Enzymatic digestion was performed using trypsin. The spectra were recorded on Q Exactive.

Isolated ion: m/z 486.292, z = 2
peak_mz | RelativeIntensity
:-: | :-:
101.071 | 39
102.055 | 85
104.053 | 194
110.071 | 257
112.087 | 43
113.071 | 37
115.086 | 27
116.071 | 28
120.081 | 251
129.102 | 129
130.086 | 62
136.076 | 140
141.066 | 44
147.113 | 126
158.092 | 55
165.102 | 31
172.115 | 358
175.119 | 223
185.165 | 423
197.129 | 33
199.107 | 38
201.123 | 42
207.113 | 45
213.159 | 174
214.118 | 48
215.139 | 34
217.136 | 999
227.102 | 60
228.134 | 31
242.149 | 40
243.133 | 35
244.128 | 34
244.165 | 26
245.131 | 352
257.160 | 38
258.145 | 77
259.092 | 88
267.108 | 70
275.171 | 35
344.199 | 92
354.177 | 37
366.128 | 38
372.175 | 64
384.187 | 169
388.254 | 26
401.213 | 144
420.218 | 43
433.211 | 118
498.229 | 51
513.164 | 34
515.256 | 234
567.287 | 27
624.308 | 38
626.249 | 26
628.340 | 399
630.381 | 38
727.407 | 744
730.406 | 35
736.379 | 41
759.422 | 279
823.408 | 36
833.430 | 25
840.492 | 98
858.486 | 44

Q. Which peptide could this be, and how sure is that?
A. {"LVEELLQK": "firm"}

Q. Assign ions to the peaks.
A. 101.07 = Q immonium, 102.06 = E immonium, 129.10 = y1-H2O, 130.09 = y1-NH3, 147.11 = y1, 185.17 = a2, 213.16 = b2, 257.16 = y2-H2O, 258.15 = y2-NH3, 275.17 = y2, 388.25 = y3, 630.38 = y5, 759.42 = y6, 858.49 = y7

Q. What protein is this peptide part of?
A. Ribosome maturation protein SBDS (bma-sbds-1, A0A0K0JM58), residues 222 to 229.